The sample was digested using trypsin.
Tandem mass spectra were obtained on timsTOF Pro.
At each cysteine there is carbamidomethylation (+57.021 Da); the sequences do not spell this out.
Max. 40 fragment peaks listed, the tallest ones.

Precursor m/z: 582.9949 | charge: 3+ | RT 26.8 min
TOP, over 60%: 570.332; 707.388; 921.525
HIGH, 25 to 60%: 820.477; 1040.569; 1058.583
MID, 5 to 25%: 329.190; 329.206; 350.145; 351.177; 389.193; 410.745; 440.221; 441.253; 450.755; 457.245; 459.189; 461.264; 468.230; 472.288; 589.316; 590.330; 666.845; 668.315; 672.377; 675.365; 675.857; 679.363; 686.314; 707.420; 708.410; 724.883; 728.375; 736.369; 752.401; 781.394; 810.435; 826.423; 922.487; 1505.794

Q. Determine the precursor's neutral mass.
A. 1745.963 Da. Working: subtract the proton mass 1.00728 from the m/z, then multiply by 3.

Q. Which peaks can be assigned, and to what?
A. 329.19 [y3 +PGR] | 457.25 [y4 +Q] | 570.33 [y5 +L] | 707.39 [y6 +H] | 820.48 [y7 +L] | 410.75 [y7 2+] | 921.53 [y8 +T] | 461.26 [y8 2+] | 1058.58 [y9 +H] | 675.37 [y11 2+ +YQ] | 724.88 [y12 2+ +V] | 1505.79 [y13 +G] | 1040.57 [b9] | 589.32 [b10 2+ +H] | 440.22 [y4-NH3] | 666.85 [y11-NH3 2+] | 672.38 [b6-NH3]

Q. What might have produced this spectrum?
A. KLGVYQHTLHLQPGR (firm, 99%)

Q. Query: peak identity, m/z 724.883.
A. The ion y12 2+ accounts for m/z 724.883: the last 12 residues (VYQHTLHLQPGR), charge 2+.